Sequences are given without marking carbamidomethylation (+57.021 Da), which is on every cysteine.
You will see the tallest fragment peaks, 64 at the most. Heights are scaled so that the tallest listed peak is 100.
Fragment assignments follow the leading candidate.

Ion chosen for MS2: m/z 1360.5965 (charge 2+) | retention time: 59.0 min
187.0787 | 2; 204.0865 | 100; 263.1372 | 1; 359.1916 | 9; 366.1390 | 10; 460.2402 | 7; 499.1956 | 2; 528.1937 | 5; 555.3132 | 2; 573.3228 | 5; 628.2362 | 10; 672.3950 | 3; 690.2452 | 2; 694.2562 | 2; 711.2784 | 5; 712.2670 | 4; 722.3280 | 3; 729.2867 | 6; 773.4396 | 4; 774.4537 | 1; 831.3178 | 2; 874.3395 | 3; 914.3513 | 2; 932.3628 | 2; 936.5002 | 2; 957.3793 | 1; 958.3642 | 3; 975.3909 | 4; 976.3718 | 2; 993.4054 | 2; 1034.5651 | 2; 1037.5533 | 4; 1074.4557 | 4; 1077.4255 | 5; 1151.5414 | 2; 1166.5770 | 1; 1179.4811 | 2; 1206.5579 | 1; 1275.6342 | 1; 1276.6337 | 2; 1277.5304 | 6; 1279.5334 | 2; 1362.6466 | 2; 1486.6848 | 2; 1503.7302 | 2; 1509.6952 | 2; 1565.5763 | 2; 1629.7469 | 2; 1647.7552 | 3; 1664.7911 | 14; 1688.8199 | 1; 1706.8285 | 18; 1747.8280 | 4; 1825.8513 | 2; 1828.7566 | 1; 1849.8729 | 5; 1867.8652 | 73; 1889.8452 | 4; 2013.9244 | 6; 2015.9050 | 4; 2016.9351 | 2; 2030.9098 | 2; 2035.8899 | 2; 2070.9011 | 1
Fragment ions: none made
Proposed peptide: not identified

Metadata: The sample was obtained from Ovis aries. Sample conditions: strain: hair sheep. The peptides result from digestion with trypsin. What were the spectra measured on? Q Exactive Plus.